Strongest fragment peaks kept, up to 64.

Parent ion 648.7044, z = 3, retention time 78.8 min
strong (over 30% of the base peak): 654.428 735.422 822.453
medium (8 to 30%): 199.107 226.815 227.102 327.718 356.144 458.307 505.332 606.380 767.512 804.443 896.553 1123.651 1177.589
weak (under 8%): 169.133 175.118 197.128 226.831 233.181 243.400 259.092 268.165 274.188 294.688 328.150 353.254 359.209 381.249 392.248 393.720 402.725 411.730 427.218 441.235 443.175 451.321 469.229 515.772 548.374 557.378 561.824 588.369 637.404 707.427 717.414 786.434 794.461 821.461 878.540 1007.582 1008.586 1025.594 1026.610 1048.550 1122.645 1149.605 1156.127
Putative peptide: [TMTpro]-SLTESPEEIPVALVR (0.99)
Modifications: a TMTpro tag on the N-terminus
Molecular formula: C80[13C]7H147N19[15N]2O28
Share of listed intensity explained: 81%
Bond coverage: 13 of 14
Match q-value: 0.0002
From protein: DUF4423 domain-containing protein (Bd3700, Q6MH58)
Taxon: Bdellovibrio bacteriovorus
Peaks accounted for: y1 = 175.118; y2 = 274.188; y4 = 458.307; y5 = 557.378; y6 = 654.428; y6^2 = 327.718; y7 = 767.512; y8 = 896.553; y9 = 1025.594; y10 = 1122.645; y10^2 = 561.824; b1 = 392.248; b2 = 505.332; b3 = 606.380; b4 = 735.422; b5 = 822.453; b7 = 1048.550; b8 = 1177.589; y6-NH3 = 637.404; y8-H2O = 878.540; y9-H2O = 1007.582; y9-NH3 = 1008.586; b3-H2O = 588.369; b4-H2O = 717.414; b5-H2O = 804.443; a4 = 707.427; a5 = 794.461; int PV-CO = 169.133; int PV = 197.128; int PE-CO = 199.107; int PE = 227.102; int EE = 259.092; int PVA = 268.165; int PEE = 356.144; int IPVA = 381.249; int ESPE = 443.175; int PEEI = 469.229

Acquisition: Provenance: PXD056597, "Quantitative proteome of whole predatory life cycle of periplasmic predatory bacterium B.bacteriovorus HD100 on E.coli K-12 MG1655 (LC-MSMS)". The specimen is from Bdellovibrio bacteriovorus HD100. Sample details: strain: HD100 and K-12 MG1655; material: cell pellet; genotype: wild type; medium: Ca/HEPES buffer. The enzyme used for digestion was trypsin. Instrument = Orbitrap Fusion Lumos.